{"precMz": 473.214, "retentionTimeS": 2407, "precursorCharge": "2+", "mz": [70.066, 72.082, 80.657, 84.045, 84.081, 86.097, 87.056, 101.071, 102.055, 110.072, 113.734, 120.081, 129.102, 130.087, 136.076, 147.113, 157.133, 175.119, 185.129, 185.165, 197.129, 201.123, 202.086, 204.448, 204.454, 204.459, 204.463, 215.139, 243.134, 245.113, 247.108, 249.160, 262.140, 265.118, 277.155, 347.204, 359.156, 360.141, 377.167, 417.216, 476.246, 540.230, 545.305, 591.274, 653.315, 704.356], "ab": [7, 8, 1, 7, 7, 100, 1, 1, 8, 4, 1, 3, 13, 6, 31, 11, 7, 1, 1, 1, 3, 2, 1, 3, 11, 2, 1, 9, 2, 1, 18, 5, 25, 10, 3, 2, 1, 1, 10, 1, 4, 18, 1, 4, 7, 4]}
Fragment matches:
y1: 147.113
y2: 262.140
y3: 377.167
y4: 540.230
y5: 653.315
y1-H2O: 129.102
y1-NH3: 130.087
y2-NH3: 245.113
y3-H2O: 359.156
y3-NH3: 360.141
a1: 102.055
a2: 265.118
int(YL-CO): 249.160
int(YL): 277.155
immonium E-H2O: 84.045
immonium K-NH3: 84.081
immonium L/I: 86.097
immonium Y: 136.076
Hits:
1) EYLYDDK	99%
Mods: none
Formula: C43H60N8O16
Bonds covered: 5 of 6

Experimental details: The protein sample was treated with trypsin for digestion. Acquisition was done on Q Exactive.